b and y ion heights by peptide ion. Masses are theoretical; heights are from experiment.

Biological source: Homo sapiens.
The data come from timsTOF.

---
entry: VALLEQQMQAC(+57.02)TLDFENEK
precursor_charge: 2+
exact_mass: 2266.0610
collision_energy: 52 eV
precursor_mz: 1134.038
masses: [390.198,519.241,526.324,782.441,894.420,913.481,995.468,1041.540,1112.577,1155.499,1226.536,1354.594]
heights: [53,90,71,26,100,32,85,55,66,45,9,52]
ann: ["y3","y4","b5","b7","y7","b8","y8","b9","b10","y9","y10","y11"]

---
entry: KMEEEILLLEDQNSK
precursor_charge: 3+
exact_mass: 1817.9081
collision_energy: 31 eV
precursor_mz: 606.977
masses: [348.188,476.246,530.288,591.273,647.271,720.316,760.355,833.400,873.439,946.484,986.523,1099.607]
heights: [33,52,78,63,68,100,75,74,34,55,42,22]
ann: ["y3","y4","y9(2+)","y5","b5","y6","b6","y7","b7","y8","b8","b9"]

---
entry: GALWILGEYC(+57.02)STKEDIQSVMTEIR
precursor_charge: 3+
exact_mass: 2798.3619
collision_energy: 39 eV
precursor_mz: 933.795
masses: [417.246,428.229,482.250,518.293,541.313,649.334,654.397,711.419,724.874,748.402,775.398,818.914,835.434,840.461,862.403,898.930,963.493,980.461,982.975,1003.525,1044.982,1073.493,1130.035,1141.545,1279.617]
heights: [79,100,39,37,39,81,51,41,50,39,24,40,47,43,58,23,39,44,6,20,29,45,67,25,58]
ann: ["y3","b4","y8(2+)","y4","b5","y5","b6","b7","y12(2+)","y6","y13(2+)","y14(2+)","y7","b8","b15(2+)","y15(2+)","y8","y16(2+)","b17(2+)","b9","y17(2+)","y18(2+)","y19(2+)","b20(2+)","y21(2+)"]

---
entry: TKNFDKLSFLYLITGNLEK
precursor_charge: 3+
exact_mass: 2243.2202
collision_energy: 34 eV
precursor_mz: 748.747
masses: [344.193,387.721,491.261,503.282,525.795,541.287,560.304,597.830,661.352,679.361,735.903,774.436,792.445,819.977,842.969,887.520,1050.583,1357.715]
heights: [43,67,18,46,57,54,43,57,6,100,80,10,59,41,43,85,32,26]
ann: ["b3","y7(2+)","b4","y4","y9(2+)","b9(2+)","y5","b10(2+)","y6","b11(2+)","b12(2+)","y7","b13(2+)","y14(2+)","b14(2+)","y8","y9","b11"]

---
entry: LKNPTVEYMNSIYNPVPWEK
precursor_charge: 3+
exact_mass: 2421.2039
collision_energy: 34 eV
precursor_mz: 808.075
masses: [559.287,595.797,653.398,695.855,755.409,777.387,1032.515,1076.544,1277.620]
heights: [85,100,55,92,49,70,13,94,60]
ann: ["y4","b10(2+)","b6","b12(2+)","y6","b13(2+)","y8","b9","b11"]

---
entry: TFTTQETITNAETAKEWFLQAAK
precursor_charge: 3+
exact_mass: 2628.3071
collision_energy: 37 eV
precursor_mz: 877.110
masses: [249.123,350.171,579.277,646.854,677.398,708.320,803.915,809.368,854.439,863.477,910.981,961.505,992.520,1026.026,1090.055,1120.615,1140.579,1191.103,1191.652]
heights: [77,49,75,62,47,22,54,37,54,62,39,50,35,60,63,22,76,100,16]
ann: ["b2","b3","b5","y11(2+)","y6","b6","y14(2+)","b7","y15(2+)","y7","y16(2+)","y17(2+)","y8","y18(2+)","y19(2+)","y9","y20(2+)","y21(2+)","y10"]